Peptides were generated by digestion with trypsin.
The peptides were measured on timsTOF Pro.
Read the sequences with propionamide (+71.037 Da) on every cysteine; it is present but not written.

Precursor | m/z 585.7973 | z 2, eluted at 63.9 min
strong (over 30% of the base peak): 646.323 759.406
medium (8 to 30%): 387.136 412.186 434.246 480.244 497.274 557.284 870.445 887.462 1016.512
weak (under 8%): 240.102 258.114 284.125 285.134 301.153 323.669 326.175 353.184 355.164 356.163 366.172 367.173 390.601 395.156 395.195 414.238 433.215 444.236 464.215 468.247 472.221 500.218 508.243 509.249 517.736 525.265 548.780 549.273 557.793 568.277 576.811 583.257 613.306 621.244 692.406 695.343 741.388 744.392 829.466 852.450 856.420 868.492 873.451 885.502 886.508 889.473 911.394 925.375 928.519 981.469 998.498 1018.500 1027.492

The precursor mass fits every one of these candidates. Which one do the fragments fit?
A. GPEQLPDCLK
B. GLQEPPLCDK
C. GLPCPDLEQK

GPEQLPDCLK, labeled A. Matched b and y ions: 13 for A, 5 for B and 1 for C.

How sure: firm, 99%
Fragment assignments: {"284.125": "b3", "323.669": "y5^2", "355.164": "internal PEQ", "387.136": "internal PDC", "395.156": "b4-NH3", "412.186": "b4", "434.246": "y3", "444.236": "y7^2", "468.247": "internal PEQL", "497.274": "a5", "500.218": "internal LPDC", "508.243": "b5-NH3", "525.265": "b5", "548.780": "y9-NH3^2", "549.273": "y4", "557.284": "y9^2", "646.323": "y5", "741.388": "y6-H2O", "759.406": "y6", "870.445": "y7-NH3", "887.462": "y7", "911.394": "b8", "998.498": "y8-H2O", "1016.512": "y8"}